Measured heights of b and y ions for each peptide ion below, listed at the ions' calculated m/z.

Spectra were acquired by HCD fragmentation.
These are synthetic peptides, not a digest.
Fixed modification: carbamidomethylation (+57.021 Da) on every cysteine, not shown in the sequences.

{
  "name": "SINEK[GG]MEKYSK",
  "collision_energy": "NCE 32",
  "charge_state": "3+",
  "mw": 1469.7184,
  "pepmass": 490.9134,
  "peakList": [[147.11, 19, "y1"], [199.11, 2, "y3^2"], [201.12, 28, "b2"], [234.14, 25, "y2"], [315.17, 2, "b3"], [397.21, 22, "y3"], [444.21, 2, "b4"], [514.27, 17, "y7^2"], [525.30, 15, "y4"], [578.79, 30, "y8^2"], [619.30, 3, "b9^2"], [635.81, 100, "y9^2"], [654.35, 16, "y5"], [692.35, 6, "y10^2"], [785.39, 35, "y6"], [1027.52, 16, "y7"], [1156.57, 2, "y8"]]
}

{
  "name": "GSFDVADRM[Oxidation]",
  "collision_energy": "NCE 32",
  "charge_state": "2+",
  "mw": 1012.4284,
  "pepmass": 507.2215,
  "peakList": [[145.06, 11, "b2"], [166.05, 6, "y1"], [304.15, 4, "y5^2"], [322.15, 11, "y2"], [407.16, 18, "b4"], [437.18, 19, "y3"], [508.22, 100, "y4"], [607.29, 60, "y5"], [722.31, 71, "y6"], [869.38, 14, "y7"]]
}

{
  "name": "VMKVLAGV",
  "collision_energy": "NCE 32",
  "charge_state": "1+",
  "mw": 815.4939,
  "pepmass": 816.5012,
  "peakList": [[175.11, 2, "y2"], [231.12, 11, "b2"], [246.14, 7, "y3"], [359.21, 33, "b3"], [458.28, 100, "b4"], [571.36, 40, "b5"], [586.39, 13, "y6"], [642.40, 39, "b6"], [699.42, 8, "b7"], [717.43, 5, "y7"]]
}

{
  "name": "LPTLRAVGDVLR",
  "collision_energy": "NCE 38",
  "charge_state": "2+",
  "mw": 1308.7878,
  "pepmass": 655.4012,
  "peakList": [[175.12, 88, "y1"], [211.14, 9, "b2"], [288.20, 6, "y2"], [312.19, 10, "b3"], [387.27, 99, "y3"], [425.28, 1, "b4"], [443.27, 3, "y8^2"], [462.27, 8, "b9^2"], [499.81, 6, "y9^2"], [502.30, 3, "y4"], [511.80, 2, "b10^2"], [550.33, 3, "y10^2"], [559.32, 17, "y5"], [568.35, 3, "b11^2"], [581.38, 10, "b5"], [598.86, 14, "y11^2"], [652.41, 3, "b6"], [658.39, 14, "y6"], [729.43, 32, "y7"], [751.48, 3, "b7"], [808.50, 3, "b8"], [923.53, 100, "b9"], [1022.60, 20, "b10"], [1099.66, 1, "y10"], [1135.68, 12, "b11"]]
}

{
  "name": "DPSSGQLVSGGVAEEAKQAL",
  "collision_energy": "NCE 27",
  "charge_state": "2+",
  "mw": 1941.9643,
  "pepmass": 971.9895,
  "peakList": [[132.10, 6, "y1"], [203.14, 1, "y2"], [213.09, 17, "b2"], [300.12, 20, "b3"], [331.20, 13, "y3"], [387.15, 10, "b4"], [444.17, 13, "b5"], [459.29, 36, "y4"], [530.33, 29, "y5"], [572.23, 61, "b6"], [659.37, 21, "y6"], [685.32, 100, "b7"], [778.92, 2, "y16^2"], [784.38, 94, "b8"], [788.41, 16, "y7"], [822.43, 2, "y17^2"], [859.45, 28, "y8"], [865.95, 3, "y18^2"], [870.92, 15, "b18^2"], [871.42, 30, "b9"], [906.44, 22, "b19^2"], [914.48, 9, "y19^2"], [928.44, 9, "b10"], [985.46, 10, "b11"], [1015.54, 10, "y10"], [1072.56, 32, "y11"], [1084.53, 17, "b12"], [1155.56, 10, "b13"], [1159.60, 95, "y12"], [1258.66, 43, "y13"], [1284.61, 8, "b14"], [1371.75, 24, "y14"], [1413.65, 8, "b15"], [1484.69, 7, "b16"], [1499.81, 3, "y15"], [1556.83, 11, "y16"], [1612.78, 3, "b17"], [1643.86, 4, "y17"], [1730.89, 3, "y18"]]
}

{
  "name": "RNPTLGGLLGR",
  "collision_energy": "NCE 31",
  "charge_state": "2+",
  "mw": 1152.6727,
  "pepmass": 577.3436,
  "peakList": [[175.12, 45, "y1"], [232.14, 7, "y2"], [271.15, 47, "b2"], [345.22, 4, "y3"], [348.69, 4, "b7^2"], [405.24, 4, "b8^2"], [442.27, 10, "y9^2"], [458.31, 2, "y4"], [461.78, 1, "b9^2"], [469.25, 2, "b4"], [490.29, 2, "b10^2"], [515.33, 6, "y5"], [572.35, 23, "y6"], [582.34, 11, "b5"], [639.36, 5, "b6"], [685.44, 14, "y7"], [696.38, 28, "b7"], [786.48, 8, "y8"], [809.46, 56, "b8"], [883.54, 100, "y9"], [922.55, 34, "b9"], [979.57, 38, "b10"], [997.58, 92, "y10"]]
}